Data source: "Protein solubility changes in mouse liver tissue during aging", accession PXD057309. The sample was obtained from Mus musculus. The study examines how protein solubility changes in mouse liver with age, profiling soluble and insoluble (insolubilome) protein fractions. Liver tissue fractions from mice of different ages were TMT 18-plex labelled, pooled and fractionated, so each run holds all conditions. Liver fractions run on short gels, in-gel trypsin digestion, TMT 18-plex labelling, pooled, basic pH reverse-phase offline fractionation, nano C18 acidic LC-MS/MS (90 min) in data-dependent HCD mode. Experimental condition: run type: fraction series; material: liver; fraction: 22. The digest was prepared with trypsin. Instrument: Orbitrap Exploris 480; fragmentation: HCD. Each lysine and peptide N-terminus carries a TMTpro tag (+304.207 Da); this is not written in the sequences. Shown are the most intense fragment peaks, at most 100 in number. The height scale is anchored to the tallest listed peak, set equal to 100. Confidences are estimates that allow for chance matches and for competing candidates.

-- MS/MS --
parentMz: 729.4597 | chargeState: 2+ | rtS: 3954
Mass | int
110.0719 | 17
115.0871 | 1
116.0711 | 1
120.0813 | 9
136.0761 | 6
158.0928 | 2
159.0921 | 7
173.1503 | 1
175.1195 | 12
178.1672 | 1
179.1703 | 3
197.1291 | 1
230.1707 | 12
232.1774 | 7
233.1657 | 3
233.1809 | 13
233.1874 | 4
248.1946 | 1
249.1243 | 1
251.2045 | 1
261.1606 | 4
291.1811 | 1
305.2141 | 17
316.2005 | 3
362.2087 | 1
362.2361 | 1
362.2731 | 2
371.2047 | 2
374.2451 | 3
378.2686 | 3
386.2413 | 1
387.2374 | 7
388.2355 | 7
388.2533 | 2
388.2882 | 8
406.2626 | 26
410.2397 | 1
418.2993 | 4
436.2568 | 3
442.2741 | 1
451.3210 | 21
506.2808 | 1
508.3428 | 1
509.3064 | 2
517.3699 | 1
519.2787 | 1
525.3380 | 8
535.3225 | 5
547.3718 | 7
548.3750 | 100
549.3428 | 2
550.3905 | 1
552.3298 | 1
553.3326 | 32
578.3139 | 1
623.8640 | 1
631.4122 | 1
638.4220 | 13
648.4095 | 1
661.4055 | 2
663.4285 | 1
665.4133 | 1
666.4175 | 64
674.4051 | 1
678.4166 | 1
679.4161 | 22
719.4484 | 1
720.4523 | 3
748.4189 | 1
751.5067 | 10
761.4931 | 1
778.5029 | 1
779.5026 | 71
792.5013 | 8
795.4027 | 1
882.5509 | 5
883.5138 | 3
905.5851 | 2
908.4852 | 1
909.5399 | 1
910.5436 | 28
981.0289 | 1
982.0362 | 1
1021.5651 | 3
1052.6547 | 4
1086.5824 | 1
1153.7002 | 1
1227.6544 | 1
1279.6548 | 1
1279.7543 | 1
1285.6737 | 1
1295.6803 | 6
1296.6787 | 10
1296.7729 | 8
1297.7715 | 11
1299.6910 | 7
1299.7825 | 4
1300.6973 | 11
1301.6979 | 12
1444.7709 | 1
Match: TFLLMPK
Probability: 0.99
Runners-up: nothing close
Modified residues: only the fixed ones | Formula: C57[13C]14H118N10[15N]4O15S | Calculated monoisotopic mass: 1456.8973 Da | Matched intensity: 65% | Protein match: Equilibrative nucleobase transporter 1 (Slc43a3, A2AVZ9) | Taxon: Mus musculus | Neutral mass: 1456.905 Da
Peak labels: 120.0813 [imm(F)] | 233.1657 [int(FL-CO)] | 261.1606 [int(FL)] | 305.2141 [intact tag] | 374.2451 [int(FLL)] | 378.2686 [a1] | 406.2626 [b1] | 451.3210 [y1] | 525.3380 [a2] | 535.3225 [b2-H2O] | 548.3750 [y2] | 553.3326 [b2] | 638.4220 [a3] | 648.4095 [b3-H2O] | 661.4055 [y3-H2O] | 666.4175 [b3] | 679.4161 [y3] | 720.4523 [parent-H2O++] | 751.5067 [a4] | 761.4931 [b4-H2O] | 779.5026 [b4] | 792.5013 [y4] | 882.5509 [a5] | 905.5851 [y5] | 910.5436 [b5] | 1052.6547 [y6]